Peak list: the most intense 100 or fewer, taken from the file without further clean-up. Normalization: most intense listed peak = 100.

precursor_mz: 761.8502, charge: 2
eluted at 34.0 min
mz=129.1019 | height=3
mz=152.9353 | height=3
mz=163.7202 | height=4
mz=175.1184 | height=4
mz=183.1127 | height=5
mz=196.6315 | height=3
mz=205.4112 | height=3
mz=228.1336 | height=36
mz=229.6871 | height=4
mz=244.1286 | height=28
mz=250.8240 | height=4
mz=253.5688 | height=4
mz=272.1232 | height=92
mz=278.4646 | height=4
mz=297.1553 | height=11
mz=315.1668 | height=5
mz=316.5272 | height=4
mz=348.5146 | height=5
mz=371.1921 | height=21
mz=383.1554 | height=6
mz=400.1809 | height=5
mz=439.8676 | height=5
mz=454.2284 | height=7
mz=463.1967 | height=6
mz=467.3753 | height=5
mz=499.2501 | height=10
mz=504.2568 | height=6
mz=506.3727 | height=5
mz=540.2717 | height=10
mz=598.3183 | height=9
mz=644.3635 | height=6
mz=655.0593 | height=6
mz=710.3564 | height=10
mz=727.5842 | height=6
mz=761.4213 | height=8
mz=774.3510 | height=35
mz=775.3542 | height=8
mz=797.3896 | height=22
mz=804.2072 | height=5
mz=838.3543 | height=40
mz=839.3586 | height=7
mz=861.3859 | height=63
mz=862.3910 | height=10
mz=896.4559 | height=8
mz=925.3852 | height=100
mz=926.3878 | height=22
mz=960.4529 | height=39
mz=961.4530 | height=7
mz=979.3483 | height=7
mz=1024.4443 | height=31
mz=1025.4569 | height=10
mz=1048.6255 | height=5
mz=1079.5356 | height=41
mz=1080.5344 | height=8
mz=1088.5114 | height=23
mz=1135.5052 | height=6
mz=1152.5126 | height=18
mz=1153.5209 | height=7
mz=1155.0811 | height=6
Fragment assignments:
ion	m/z
y1	175.1184
int(VQ)	228.1336
a3	244.1286
b3	272.1232
int(QVS-H2O)	297.1553
int(QVS)	315.1668
b4	371.1921
y8++	463.1967
b5	499.2501
b6	598.3183
y7-CH4SO	774.3510
y7-CH4SO iso1	775.3542
y7	838.3543
y7 iso1	839.3586
y8-CH4SO	861.3859
y8-CH4SO iso1	862.3910
y8	925.3852
y8 iso1	926.3878
y9-CH4SO	960.4529
y9-CH4SO iso1	961.4530
y9	1024.4443
y10-CH4SO	1088.5114
y10	1152.5126
y10 iso1	1153.5209
Interpretation: DGVVQVSPNM[Oxidation]M[Oxidation]TGR (confidence 0.99)
Mods: oxidation on M10 and oxidation on M11 | Elemental formula: C60H103N19O23S2 | Cleavages seen: 6 of 13 | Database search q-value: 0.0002 | Protein: Glutamate synthase (THSYN_07090, A0A2K8U5A5) | Residues: 373-386 | Order not shown by the fragments: D1-V3, P8-G13

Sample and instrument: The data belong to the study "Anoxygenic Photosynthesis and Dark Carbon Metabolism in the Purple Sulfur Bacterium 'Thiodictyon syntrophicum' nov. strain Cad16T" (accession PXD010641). Source organism: Candidatus Thiodictyon syntrophicum str. Cad16. Sample conditions: strain: Cad16T; genome: GCA_002813775.1; material: cells from in situ dialysis bag culture; medium: autotrophic Pfennig's medium II; setting: Lake Cadagno chemocline, in situ. Proteolytic enzyme: trypsin. Instrument = Q Exactive; fragmentation = HCD.